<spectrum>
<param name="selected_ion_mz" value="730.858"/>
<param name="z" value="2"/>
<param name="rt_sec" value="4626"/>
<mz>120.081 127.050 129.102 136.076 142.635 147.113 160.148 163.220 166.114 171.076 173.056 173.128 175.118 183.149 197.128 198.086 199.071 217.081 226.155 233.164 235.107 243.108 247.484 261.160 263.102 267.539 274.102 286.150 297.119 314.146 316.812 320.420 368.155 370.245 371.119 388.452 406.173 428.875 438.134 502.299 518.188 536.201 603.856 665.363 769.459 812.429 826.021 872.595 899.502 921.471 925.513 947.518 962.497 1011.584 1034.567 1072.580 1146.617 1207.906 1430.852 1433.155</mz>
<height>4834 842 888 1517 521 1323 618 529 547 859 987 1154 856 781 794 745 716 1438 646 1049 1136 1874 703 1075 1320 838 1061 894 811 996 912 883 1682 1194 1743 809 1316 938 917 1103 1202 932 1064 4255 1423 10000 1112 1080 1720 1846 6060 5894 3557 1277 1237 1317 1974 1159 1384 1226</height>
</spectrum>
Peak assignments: 120.081 is immonium F, 129.102 is y1-H2O, 136.076 is immonium Y, 147.113 is y1, 173.056 is b2, 274.102 is b3, 370.245 is y3-H2O, 371.119 is b4-H2O, 406.173 is YNQ internal, 502.299 is y4, 518.188 is b5-H2O, 536.201 is b5, 665.363 is y5, 812.429 is y6, 925.513 is y7, 1072.580 is y8
Proposed peptides: {"GDTDFIFYNQLK": "very high"}
Modifications: none | Chemical formula: C68H97N15O21 | Monoisotopic mass: 1459.6983 Da | Share of listed intensity explained: 42% | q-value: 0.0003 | From protein: Chemical-damaging agent resistance protein C (THSYN_05185, A0A2K8U497) | Location: 56-67 | Protein's organism: Candidatus Thiodictyon | Stretches of unproven order: G1-D2, N9-L11

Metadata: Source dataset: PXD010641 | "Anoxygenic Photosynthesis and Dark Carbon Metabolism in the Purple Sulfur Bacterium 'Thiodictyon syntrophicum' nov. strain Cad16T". Origin (species): Candidatus Thiodictyon syntrophicum str. Cad16. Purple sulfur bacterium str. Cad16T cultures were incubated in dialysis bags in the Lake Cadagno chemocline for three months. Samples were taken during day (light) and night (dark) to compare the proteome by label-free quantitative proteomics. The sample: strain: Cad16T; genome: GCA_002813775.1; material: cells from in situ dialysis bag culture; medium: autotrophic Pfennig's medium II; setting: Lake Cadagno chemocline, in situ. The digesting enzyme was trypsin. Acquired on Q Exactive with HCD.